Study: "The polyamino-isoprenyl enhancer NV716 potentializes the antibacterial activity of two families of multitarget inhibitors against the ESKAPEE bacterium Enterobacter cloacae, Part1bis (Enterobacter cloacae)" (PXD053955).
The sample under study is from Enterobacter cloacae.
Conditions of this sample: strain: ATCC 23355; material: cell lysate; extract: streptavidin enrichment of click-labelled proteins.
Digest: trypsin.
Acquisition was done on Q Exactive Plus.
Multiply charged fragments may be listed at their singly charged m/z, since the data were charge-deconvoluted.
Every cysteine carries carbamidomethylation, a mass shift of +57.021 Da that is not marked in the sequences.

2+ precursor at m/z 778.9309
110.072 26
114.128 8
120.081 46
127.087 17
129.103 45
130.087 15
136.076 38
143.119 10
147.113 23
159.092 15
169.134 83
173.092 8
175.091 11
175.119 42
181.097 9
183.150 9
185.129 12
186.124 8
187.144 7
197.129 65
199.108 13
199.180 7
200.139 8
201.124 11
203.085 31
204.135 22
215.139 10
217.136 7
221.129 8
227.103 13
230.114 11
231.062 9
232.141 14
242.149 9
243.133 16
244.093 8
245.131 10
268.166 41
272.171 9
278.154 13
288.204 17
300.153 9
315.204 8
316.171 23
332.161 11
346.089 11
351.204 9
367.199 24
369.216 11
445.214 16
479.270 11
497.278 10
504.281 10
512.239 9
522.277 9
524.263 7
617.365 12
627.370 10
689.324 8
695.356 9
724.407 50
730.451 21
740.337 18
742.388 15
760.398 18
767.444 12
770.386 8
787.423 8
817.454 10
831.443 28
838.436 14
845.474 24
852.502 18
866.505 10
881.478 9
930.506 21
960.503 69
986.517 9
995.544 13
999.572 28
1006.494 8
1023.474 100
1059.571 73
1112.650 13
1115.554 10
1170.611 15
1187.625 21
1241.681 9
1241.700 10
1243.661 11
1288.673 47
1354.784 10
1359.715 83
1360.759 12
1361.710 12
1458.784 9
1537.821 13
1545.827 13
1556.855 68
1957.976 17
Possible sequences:
- MALELFKPFIYGK, probability 99%
Modified residues: none
Elemental formula: C77H117N15O17S
Theoretical neutral mass: 1555.8473 Da
Precursor mass error: -0.0 ppm
Explained intensity: 29%
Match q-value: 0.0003
Source protein: DNA-directed RNA polymerase subunit beta' (rpoC, A0A7H8UAG5)
Position in protein: 372-384
Precursor neutral mass: 1555.847 Da
Stretches of unproven order: M1-A2, P8-I10
Peak labels: imm F = 120.081, y(1)-H2O = 129.103, y(1)-NH3 = 130.087, imm Y = 136.076, y(1) = 147.113, a(2) = 175.091, y(2)-H2O = 186.124, b(2) = 203.085, y(2) = 204.135, b(3) = 316.171, y(3) = 367.199, b(4) = 445.214, y(6) = 724.407, y(7) = 852.502, y(8) = 999.572, b(9)-H2O = 1059.571, y(9) = 1112.650, y(10) = 1241.700, y(11) = 1354.784, precursor = 1556.855